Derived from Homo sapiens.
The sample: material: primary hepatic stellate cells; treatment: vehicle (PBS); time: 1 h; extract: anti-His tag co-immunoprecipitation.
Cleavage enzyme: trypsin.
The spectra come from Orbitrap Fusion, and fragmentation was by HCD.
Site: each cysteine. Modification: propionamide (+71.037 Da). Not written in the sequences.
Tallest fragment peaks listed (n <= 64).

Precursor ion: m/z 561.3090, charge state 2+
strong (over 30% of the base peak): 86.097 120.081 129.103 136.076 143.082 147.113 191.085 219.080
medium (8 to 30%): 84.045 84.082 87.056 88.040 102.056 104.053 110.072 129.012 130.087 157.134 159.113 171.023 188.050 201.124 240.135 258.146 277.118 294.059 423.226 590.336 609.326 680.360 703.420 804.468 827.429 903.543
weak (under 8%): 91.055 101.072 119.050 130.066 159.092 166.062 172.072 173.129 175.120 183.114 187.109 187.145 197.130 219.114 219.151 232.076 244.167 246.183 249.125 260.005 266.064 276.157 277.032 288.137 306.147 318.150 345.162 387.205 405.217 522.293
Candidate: SMVTLGCLVK
Confidence in the match: very high, 99%
PTMs: only the fixed ones
Formula: C48H88N12O14S2
Theoretical neutral mass: 1120.5984 Da
Precursor mass error: +4.5 ppm
Share of listed intensity explained: 41%
Cleavages seen: 6 of 9
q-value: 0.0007
Precursor neutral mass: 1120.603 Da
Cleavage: one end was not made by the enzyme
Annotation:
- 147.11: y1
- 246.18: y2
- 590.34: y5
- 703.42: y6
- 804.47: y7
- 903.54: y8
- 219.08: b2
- 318.15: b3
- 129.10: y1-H2O
- 130.09: y1-NH3
- 191.09: a2
- 345.16: internal LGC
- 387.21: internal CLV
- 84.08: imm K-NH3
- 86.10: imm L/I
- 104.05: imm M